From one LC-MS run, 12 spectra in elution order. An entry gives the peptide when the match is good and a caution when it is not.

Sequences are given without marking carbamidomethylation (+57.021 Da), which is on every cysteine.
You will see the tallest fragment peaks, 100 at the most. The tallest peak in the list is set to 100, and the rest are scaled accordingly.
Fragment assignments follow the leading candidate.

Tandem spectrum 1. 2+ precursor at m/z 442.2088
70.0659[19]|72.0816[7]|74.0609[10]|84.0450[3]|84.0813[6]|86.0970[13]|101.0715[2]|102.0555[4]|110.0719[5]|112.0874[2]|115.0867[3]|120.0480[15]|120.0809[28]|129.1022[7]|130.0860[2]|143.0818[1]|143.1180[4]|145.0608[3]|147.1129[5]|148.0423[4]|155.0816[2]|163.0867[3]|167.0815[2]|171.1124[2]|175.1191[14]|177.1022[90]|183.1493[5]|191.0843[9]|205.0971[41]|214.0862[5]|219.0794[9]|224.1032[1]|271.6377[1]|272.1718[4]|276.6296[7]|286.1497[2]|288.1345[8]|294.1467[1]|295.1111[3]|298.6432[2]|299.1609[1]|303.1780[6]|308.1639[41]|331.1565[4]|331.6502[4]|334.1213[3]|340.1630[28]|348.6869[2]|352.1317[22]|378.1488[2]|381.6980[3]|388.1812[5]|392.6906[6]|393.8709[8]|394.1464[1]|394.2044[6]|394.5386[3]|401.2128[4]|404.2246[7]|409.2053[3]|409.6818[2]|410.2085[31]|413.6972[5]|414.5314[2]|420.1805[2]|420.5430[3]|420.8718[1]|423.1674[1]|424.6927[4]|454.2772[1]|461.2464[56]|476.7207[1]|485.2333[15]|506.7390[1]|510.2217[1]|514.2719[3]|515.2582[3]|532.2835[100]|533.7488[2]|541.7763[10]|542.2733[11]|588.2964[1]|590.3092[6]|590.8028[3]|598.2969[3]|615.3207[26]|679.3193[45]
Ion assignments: y1 175.12, y2 303.18, y3 404.22, y4 461.25, y5 532.28, y6 679.32, y6^2 340.16, y7^2 413.70, b2 205.10, b3 352.13, b4 423.17, y2-17 286.15, y5-18 514.27, y5-17 515.26, y6-64 615.32, y6-64^2 308.16, y6-18^2 331.16, y6-17^2 331.65, y7-64^2 381.70, b3-64 288.13, b3-18 334.12, a2 177.10, precursor-64^2 410.21, int(M[Oxidation]A-28) 191.08, int(M[Oxidation]A) 219.08, int(FM[Oxidation]) 295.11, imm T 74.06, imm Q-17 84.05, imm Q 101.07, imm R-17 112.09, imm F 120.08
Best match: GFM[Oxidation]AGTQR
Posterior probability: 99%
Competing matches: none found
Modified residues: oxidation on M3; Taxon: Homo sapiens

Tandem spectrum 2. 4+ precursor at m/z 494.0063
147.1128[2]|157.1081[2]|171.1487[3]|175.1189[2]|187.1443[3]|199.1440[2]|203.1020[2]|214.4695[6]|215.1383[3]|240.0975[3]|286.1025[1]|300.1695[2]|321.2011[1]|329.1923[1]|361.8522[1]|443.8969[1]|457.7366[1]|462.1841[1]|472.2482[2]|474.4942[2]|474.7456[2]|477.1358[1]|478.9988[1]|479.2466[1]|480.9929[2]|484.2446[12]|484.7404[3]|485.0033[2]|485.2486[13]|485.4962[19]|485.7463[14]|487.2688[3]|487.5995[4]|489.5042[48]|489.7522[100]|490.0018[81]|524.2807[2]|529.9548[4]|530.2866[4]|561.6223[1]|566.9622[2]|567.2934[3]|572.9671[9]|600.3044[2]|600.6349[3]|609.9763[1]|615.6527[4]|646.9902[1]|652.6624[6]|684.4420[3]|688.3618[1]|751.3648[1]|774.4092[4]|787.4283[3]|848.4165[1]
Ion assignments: y1 175.12, y3 329.19, y5^2 321.20, y5^3 214.47, y7^3 300.17, y11^3 487.27, y12^3 529.95, y13^3 572.97, y14^3 615.65, b14^3 600.30, y1-18 157.11, b2-17 240.10, precursor-18^4 489.50, precursor-17^4 489.75, y11^3 isotope 487.60, precursor-17^4 isotope 490.00, y12^3 isotope 530.29, b14^3 isotope 600.63
Best match: QQEQLRYEQERRPGR
Posterior probability: 98%
Competing matches: none found
Modified residues: none; Taxon: Homo sapiens

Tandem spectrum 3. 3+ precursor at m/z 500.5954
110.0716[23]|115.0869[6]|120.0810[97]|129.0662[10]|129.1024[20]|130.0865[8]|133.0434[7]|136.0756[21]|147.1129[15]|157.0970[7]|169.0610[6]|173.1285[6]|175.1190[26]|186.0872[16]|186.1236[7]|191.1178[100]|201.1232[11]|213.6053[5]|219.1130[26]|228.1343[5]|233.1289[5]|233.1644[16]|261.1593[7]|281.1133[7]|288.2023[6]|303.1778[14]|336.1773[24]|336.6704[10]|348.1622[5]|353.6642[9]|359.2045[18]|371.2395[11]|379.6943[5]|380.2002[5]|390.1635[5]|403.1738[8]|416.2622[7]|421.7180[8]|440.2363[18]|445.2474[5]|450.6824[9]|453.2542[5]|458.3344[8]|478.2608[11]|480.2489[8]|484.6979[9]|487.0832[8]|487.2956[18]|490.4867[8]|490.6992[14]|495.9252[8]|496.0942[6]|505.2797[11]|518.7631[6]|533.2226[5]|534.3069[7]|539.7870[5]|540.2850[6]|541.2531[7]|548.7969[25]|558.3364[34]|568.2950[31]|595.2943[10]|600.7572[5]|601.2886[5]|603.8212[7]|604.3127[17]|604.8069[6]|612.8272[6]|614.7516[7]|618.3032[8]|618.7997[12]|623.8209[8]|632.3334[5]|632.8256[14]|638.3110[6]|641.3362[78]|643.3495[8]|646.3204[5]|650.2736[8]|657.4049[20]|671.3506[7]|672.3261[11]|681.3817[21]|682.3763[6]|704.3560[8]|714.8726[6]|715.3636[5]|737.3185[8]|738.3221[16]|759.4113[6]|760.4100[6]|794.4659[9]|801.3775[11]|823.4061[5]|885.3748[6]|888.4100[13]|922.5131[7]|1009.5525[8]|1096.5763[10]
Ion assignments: y1 175.12, y2 303.18, y3 440.24, y4 568.30, y5 681.38, y6 794.47, y7 922.51, y8 1009.55, y8^2 505.28, y9 1096.58, y9^2 548.80, y10^2 612.83, y11^2 641.34, y12^2 714.87, b2 219.11, y7-17^2 453.25, y9-18^2 539.79, y9-17^2 540.29, y10-18^2 603.82, y10-17^2 604.31, y11-18^2 632.33, y11-17^2 632.83, a2 191.12, int(GQ) 186.09, imm H 110.07, imm F 120.08
Best match: AFGQSSQLIQHQR
Posterior probability: 99%
Competing matches: none found
Modified residues: none; Taxon: Homo sapiens

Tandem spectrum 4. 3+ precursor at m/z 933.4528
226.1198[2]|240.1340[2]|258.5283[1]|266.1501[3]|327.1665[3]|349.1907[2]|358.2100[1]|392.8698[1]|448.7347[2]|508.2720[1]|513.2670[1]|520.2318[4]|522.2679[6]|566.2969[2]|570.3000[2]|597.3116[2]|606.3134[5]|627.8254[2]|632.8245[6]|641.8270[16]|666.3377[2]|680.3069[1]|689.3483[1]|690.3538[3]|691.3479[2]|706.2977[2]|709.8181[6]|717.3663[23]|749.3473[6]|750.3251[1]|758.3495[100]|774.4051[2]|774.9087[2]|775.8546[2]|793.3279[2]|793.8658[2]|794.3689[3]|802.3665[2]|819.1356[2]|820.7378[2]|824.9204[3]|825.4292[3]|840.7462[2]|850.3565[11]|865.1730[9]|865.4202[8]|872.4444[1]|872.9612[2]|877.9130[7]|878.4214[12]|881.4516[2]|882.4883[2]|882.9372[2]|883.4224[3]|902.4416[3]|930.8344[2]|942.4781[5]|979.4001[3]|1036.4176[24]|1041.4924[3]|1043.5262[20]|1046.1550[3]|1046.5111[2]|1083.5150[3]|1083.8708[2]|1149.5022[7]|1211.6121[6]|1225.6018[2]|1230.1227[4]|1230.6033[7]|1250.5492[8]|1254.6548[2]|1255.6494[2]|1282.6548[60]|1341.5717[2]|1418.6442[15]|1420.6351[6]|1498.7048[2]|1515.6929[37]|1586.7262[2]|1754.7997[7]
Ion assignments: y4 520.23, y6 706.30, y7 793.33, y8 850.36, y9 979.40, y10 1036.42, y11 1149.50, y12 1250.55, y14 1418.64, y14^2 709.82, y15 1515.69, y15^2 758.35, y16 1586.73, y16^2 793.87, y18 1754.80, y18^2 877.91, b6 570.30, b7 717.37, b9 942.48, b10 1043.53, b10^2 522.27, b12 1211.61, b12^2 606.31, b13 1282.65, b13^2 641.83, b14^2 690.35, b16^2 774.41, b17^2 824.92, b18^2 881.45, b22^2 1046.51, y15-18^2 749.35, b10-18^2 513.27, b12-18^2 597.31, b13-18^2 632.82, b18-17^2 872.96, a13 1254.65, int(PQ) 226.12, int(PAA) 240.13, int(APP) 266.15, int(PQT) 327.17, int(PQTPAA) 566.30, b16^2 isotope 774.91, y16^2 isotope 794.37, b17^2 isotope 825.43, y18^2 isotope 878.42, a13 isotope 1255.65
Best match: GRTPSAFPQTPAAPPATLGEGSADTEDR isolated at M+1
Posterior probability: 90%
Competing matches: none found
Modified residues: none; Taxon: Homo sapiens

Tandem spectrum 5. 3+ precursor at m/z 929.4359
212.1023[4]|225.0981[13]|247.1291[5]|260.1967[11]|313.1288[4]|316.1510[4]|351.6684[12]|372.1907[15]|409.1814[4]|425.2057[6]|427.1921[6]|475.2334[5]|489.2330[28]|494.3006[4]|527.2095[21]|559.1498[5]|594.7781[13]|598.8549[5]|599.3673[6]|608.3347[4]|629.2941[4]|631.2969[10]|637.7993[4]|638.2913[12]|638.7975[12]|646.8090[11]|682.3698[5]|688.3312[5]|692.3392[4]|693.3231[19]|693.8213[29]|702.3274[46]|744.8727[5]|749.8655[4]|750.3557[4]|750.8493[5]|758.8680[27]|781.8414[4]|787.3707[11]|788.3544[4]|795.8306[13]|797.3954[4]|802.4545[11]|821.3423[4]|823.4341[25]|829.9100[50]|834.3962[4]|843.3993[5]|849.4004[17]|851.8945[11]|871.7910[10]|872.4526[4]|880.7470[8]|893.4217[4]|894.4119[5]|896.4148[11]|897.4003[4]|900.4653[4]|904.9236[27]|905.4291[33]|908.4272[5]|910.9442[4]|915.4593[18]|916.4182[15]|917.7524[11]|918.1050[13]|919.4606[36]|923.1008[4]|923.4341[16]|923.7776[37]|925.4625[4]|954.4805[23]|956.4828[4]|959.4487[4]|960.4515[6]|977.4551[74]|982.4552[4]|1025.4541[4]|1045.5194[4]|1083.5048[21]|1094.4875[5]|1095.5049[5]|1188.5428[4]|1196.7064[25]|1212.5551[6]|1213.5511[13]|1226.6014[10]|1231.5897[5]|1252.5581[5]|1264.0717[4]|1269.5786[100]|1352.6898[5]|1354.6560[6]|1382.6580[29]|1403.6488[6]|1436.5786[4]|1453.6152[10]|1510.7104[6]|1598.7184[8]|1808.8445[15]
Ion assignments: y2 260.20, y4 494.30, y5 608.33, y7 823.43, y8 954.48, y9 1083.50, y10 1212.56, y11 1269.58, y12 1382.66, y13 1510.71, y16 1808.84, y16^2 904.92, b2 225.10, b4^2 212.10, b6 631.30, b6^2 316.15, b7 702.33, b7^2 351.67, b8 849.40, b8^2 425.21, b9 977.46, b9^2 489.23, b11 1188.54, b11^2 594.78, b12^2 638.29, b13 1403.65, b14^2 758.87, b15^2 787.37, b16^2 851.89, b17^2 916.42, b19^2 1025.45, y11-17 1252.56, y16-17^2 896.41, y17-17^2 960.45, b9-18 959.45, b12-18^2 629.29, b13-18^2 693.32, b13-17^2 693.82, b14-18^2 749.87, b14-17^2 750.36, b16-17^2 843.40, precursor-18^3 923.10, precursor-17^3 923.43, int(QPNS) 427.19, b12^2 isotope 638.80, y16^2 isotope 905.43, y10 isotope 1213.55
Best match: HSTPHAAFQPNSQIGEEMSQNSFIK isolated at M+1
Posterior probability: 90%
Competing matches: none found
Modified residues: none; Taxon: Homo sapiens

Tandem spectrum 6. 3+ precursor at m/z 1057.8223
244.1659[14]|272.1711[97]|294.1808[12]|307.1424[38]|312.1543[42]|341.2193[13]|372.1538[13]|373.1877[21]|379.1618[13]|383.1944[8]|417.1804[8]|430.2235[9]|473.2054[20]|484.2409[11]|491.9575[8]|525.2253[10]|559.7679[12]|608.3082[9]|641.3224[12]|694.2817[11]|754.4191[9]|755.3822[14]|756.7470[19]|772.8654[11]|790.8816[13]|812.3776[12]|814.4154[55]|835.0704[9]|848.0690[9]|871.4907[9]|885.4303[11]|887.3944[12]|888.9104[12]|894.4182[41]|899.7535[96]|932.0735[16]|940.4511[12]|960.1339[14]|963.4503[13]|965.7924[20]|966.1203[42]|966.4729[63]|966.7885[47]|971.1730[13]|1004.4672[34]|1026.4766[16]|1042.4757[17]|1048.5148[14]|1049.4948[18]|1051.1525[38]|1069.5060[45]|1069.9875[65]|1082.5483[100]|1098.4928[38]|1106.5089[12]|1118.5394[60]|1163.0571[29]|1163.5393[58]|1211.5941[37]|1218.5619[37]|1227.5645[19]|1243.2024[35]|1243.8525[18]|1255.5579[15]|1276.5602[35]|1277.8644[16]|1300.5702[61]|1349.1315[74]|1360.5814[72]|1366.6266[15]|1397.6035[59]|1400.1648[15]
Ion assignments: y2 307.14, y5 608.31, y6 755.38, y9 1118.54, y9^2 559.77, y13^2 772.87, y17^2 1042.48, y18^2 1106.51, y19^2 1163.06, y22^2 1349.13, y24^3 965.79, y8-17 1004.47, y15-17^2 885.43, y20-17^2 1218.56, y24^3 isotope 966.12
Best match: Q[Deamidated]FPTPFQLQCHIESTHTPHEFSTICK
Posterior probability: 40%
Competing matches: QFPTPFQ[Deamidated]LQCHIESTHTPHEFSTICK, probability 35%; QFPTPFQLQ[Deamidated]CHIESTHTPHEFSTICK, probability 10%; QFPTPFQLQCHIESTHTPHEFSTICK isolated at M+1, probability 10%
Taxon: Homo sapiens

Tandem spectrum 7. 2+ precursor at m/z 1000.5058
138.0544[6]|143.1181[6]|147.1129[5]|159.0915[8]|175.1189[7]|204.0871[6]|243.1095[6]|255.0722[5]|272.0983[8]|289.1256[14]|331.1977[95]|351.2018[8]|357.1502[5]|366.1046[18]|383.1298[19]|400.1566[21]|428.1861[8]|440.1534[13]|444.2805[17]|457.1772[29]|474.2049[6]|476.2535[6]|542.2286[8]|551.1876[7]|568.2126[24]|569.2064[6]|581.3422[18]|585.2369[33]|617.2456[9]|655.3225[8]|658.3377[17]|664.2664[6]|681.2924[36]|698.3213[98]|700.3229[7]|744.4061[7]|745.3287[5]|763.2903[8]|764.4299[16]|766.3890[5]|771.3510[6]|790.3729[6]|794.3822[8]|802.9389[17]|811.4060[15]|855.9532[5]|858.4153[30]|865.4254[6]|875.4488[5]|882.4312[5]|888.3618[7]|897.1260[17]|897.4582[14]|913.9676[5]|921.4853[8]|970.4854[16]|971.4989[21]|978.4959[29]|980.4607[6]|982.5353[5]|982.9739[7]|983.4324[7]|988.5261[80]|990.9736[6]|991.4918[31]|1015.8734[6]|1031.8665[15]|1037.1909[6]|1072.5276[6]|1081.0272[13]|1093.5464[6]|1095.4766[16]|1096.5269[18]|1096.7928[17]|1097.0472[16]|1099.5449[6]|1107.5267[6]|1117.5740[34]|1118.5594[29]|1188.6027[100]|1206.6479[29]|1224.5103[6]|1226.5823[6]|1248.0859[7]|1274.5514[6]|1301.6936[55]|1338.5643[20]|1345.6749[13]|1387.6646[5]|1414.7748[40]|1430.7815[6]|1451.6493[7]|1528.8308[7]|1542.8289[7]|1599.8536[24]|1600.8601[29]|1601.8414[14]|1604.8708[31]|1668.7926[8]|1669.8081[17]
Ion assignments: y1 147.11, y3 331.20, y4 444.28, y5 581.34, y6 744.41, y8 988.53, y9 1117.57, y10 1188.60, y11 1301.69, y12 1414.77, y13 1542.83, y14 1599.85, y16^2 921.49, b2 272.10, b3 400.16, b4 457.18, b5 585.24, b6 698.32, b7 811.41, b8 882.43, b14 1668.79, y8-17 971.50, y9-18 1099.54, y15-17^2 855.95, b2-17 255.07, b3-17 383.13, b4-17 440.15, b5-17 568.21, b6-17 681.29, b7-17 794.38, b8-17 865.43, precursor-17^2 991.49, int(NQ) 243.11, int(NQGQ) 428.19, int(PFYHL) 658.34, y14 isotope 1600.86, b14 isotope 1669.81
Best match: [Carbamyl]-NNQGQLIAEPFYHLPSK isolated at M+1
Posterior probability: 90%
Competing matches: none found
Modified residues: carbamylation on the N-terminus; Taxon: Homo sapiens
Another precursor seems to contribute: WSFQLNELDNM[Oxidation]NSTER (2+), giving y1 175.12, y9 1095.48, y10 1224.51, y11 1338.56, y12 1451.65

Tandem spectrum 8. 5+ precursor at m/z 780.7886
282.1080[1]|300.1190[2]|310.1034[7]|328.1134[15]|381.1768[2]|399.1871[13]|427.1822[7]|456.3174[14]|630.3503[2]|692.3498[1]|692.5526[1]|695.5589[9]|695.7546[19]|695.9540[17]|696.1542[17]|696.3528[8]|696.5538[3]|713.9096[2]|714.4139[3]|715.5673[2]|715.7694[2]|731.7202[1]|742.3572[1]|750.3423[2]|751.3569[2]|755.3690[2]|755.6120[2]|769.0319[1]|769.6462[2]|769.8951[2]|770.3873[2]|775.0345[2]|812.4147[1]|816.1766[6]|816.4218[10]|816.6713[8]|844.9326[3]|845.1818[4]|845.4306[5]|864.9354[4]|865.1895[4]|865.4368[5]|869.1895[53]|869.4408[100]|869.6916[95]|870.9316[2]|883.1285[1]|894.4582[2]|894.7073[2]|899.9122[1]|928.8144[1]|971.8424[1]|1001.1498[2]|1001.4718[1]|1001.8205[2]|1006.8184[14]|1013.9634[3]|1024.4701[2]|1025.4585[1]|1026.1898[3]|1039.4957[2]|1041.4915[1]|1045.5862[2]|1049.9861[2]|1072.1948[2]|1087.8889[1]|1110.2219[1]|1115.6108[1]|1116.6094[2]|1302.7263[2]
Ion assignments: y4 456.32, y13^2 713.91, y21^3 812.41, y22^3 845.43, y23^3 883.13, y24^3 928.81, y28^3 1087.89, b3 328.11, b4 427.18, b17^2 1001.47, b3-18 310.10, b18-17^2 1049.99, a3 300.12, a4 399.19, y13^2 isotope 714.41
Best match: [Gln->pyro-Glu]-QSEVPDSVYQHLVQDRHNENDSGRELVITDPVIK
Posterior probability: 90%
Competing matches: none found
Modified residues: cyclisation to pyroglutamate on the N-terminus; Taxon: Homo sapiens

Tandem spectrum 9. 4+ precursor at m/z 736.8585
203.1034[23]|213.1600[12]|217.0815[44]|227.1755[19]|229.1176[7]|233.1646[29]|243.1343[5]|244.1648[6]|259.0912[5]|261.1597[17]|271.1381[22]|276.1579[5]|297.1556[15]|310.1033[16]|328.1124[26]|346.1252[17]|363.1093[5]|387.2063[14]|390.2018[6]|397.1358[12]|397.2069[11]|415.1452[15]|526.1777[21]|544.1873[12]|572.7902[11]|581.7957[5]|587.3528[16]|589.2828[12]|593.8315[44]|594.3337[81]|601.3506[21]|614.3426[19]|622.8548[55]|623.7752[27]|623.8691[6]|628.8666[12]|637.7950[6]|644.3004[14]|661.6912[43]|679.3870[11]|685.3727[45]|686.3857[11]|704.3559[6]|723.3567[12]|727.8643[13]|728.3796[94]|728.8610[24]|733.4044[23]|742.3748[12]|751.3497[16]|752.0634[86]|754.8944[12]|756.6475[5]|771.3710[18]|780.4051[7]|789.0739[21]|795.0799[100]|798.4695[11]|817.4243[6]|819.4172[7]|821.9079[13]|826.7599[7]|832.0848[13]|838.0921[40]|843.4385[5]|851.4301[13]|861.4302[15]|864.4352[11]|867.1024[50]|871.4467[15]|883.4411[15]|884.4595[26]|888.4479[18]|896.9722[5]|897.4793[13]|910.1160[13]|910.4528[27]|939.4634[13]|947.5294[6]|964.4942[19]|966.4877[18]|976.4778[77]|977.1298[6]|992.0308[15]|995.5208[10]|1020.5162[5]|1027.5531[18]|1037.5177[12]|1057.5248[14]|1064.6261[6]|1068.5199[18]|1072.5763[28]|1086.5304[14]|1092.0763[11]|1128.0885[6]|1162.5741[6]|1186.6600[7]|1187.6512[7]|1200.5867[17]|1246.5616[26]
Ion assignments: y2 276.16, y3^2 203.10, y7 817.42, y8 888.45, y10 1072.58, y19^2 992.03, y19^3 661.69, y20^2 1027.55, y20^3 685.37, y21^2 1092.08, y21^3 728.38, y22^3 752.06, y23^3 795.08, y24^3 838.09, y25^3 867.10, y26^3 910.12, b2 217.08, b3 346.13, b3-18 328.11, b4-18 415.15, b5-18 544.19, int(AGAA) 271.14, y26^3 isotope 910.45
Best match: ESESEEAEAGAAELRAELALAAGRQEEK
Posterior probability: 90%
Competing matches: none found
Modified residues: none; Taxon: Homo sapiens

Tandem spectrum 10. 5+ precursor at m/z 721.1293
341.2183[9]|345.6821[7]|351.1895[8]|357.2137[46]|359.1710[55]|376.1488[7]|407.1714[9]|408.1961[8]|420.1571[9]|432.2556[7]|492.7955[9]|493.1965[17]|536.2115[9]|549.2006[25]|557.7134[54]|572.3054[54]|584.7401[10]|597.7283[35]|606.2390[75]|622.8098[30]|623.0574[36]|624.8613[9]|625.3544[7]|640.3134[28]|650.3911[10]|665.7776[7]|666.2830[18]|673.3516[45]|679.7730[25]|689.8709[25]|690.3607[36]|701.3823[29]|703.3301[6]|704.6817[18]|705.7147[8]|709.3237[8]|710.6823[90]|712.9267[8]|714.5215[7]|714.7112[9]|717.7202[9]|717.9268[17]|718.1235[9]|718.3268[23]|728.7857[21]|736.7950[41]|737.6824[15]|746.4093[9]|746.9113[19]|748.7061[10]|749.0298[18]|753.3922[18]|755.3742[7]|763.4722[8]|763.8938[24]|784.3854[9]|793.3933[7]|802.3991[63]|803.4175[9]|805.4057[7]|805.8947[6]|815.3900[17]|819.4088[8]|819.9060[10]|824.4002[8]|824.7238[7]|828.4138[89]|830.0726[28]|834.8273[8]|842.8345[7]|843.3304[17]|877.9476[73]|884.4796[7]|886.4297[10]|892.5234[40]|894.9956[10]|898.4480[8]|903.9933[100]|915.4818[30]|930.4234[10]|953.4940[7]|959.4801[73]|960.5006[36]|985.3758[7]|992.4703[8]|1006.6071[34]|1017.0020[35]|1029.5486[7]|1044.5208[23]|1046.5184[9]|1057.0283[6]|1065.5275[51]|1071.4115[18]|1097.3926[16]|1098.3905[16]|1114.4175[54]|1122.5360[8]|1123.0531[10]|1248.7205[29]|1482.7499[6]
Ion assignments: y7 815.39, y7^2 408.20, y8 930.42, y13^2 763.89, y14^2 828.41, y15^2 877.95, y16^2 959.48, y17^2 1017.00, y18^2 1065.53, y18^3 710.68, y19^2 1122.54, y19^3 748.71, y21^3 830.07, b7 985.38, b7^2 493.20, b8 1114.42, b8^2 557.71, b9^2 606.24, b10^2 679.77, b11^2 736.80, b13^2 842.83, y3-18 357.21, y13-17^2 755.37, y14-18^2 819.41, y14-17^2 819.91, precursor-17^5 717.72, int(PFN) 359.17, int(PDY) 376.15, int(PDYVEV) 703.33, precursor-17^5 isotope 717.93, precursor-17^5 2nd isotope 718.12, precursor-17^5 3rd isotope 718.33
Best match: [Carbamyl]-HFFHEDEEPFNPDYVEVDRILDESHSIDK
Posterior probability: 90%
Competing matches: none found
Modified residues: carbamylation on the N-terminus; Taxon: Homo sapiens

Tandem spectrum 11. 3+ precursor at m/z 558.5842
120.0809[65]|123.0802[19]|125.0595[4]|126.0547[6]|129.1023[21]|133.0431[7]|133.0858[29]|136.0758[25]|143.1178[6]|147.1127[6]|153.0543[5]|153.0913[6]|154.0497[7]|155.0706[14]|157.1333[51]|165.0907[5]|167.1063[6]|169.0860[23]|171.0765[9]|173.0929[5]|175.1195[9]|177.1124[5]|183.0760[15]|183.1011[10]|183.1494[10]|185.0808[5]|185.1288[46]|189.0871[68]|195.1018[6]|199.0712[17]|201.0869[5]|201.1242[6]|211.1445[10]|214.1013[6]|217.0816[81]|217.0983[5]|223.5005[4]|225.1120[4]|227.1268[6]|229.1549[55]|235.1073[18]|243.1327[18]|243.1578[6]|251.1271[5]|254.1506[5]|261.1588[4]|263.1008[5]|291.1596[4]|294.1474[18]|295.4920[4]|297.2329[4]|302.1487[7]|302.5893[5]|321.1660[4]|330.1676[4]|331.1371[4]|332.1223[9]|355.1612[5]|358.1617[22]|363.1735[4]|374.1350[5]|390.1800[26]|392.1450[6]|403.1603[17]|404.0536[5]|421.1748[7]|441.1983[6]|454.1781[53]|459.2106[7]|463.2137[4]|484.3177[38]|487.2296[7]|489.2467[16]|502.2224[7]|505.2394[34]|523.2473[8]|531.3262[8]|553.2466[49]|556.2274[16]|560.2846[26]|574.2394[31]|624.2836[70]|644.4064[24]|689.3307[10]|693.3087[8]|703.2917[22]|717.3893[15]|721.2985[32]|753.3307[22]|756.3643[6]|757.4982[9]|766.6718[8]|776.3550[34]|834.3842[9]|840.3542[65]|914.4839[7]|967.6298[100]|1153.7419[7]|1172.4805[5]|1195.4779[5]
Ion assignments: y1 147.11, y2 294.15, y3 454.18, y4 553.25, y5 624.28, y6 753.33, y7 840.35, b2 217.08, b3 330.17, b4 459.21, b5 574.24, b6 721.30, b7 834.38, y1-18 129.10, y3-64 390.18, y4-64 489.25, y5-64 560.28, y6-64 689.33, y7-64 776.36, b2-18 199.07, b4-18 441.20, b5-18 556.23, b6-18 703.29, a2 189.09, a6 693.31, int(LED) 358.16, int(EDF-18) 374.14, int(EDF) 392.15, imm F 120.08, imm C(cam) 133.04
Best match: SELEDFLSEAVCM[Oxidation]K
Posterior probability: 99%
Competing matches: none found
Modified residues: oxidation on M13; Taxon: Homo sapiens

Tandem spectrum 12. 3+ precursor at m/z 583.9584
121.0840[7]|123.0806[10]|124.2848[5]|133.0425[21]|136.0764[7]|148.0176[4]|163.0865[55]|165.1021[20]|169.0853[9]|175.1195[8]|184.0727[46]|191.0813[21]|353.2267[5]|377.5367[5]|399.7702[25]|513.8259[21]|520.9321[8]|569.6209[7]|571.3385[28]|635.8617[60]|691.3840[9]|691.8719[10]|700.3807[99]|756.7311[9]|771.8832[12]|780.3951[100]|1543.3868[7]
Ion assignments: y1 175.12, y6^2 399.77, y8^2 513.83, y9^2 571.34, y10^2 635.86, y11^2 700.38, y12^2 780.40, b1 191.08, y11-18^2 691.38, y11-17^2 691.87, y12-17^2 771.88, a1 163.09, imm C(cam) 133.04
Best match: [Carbamyl]-FCEEDIDQILLRR
Posterior probability: 99%
Competing matches: none found
Modified residues: carbamylation on the N-terminus

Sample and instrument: Sample organism: Homo sapiens. His10-SUMO-2 conjugates purified in one step under denaturing conditions, digested, and analysed by label-free LC-MS/MS on a Q Exactive. Enzyme used for proteolysis: trypsin. Acquired with HCD fragmentation.